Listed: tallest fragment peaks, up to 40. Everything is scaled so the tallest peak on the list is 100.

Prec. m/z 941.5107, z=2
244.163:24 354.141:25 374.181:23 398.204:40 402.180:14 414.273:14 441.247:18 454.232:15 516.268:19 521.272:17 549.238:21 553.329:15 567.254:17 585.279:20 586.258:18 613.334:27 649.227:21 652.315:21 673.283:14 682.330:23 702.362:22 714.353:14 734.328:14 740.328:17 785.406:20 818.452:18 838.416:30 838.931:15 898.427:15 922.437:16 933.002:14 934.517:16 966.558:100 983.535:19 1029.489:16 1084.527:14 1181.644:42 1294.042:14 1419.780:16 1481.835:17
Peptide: SAGWSIVNTPAGEVVGLPK
Estimated confidence: 90%
Monoisotopic mass: 1880.9996 Da; Precursor error: +3.8 ppm; Bonds covered: 6 of 18; Observed mass: 1881.007 Da; Order not shown by the fragments: S1-W4, S5-V7, N8-T9, P10-A11, G12-V15, G16-L17, P18-K19
Assigned peaks: 966.56 is y10; 1181.64 is y12; 244.16 is y2; 374.18 is a4; 898.43 is b9-18; 414.27 is y4; 1084.53 is b11; 402.18 is b4; 933.00 is precursor-17(2+)

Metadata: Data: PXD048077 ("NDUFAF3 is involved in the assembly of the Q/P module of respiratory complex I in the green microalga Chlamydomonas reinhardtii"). The sample derives from Chlamydomonas reinhardtii. Purified mitochondria lysed in DDM/Triton buffer; FLAG or Protein G (anti-TYKY) immunoprecipitation; eluates reduced, alkylated, trypsin digested; nanoElute 2 on Aurora C18 column, 70 min gradient, TIMS-TOF Pro 2, DDA. Conditions of this sample: material: purified mitochondria; extract: immunoprecipitation eluate. The protein sample was treated with trypsin for digestion. MS used: Q Exactive.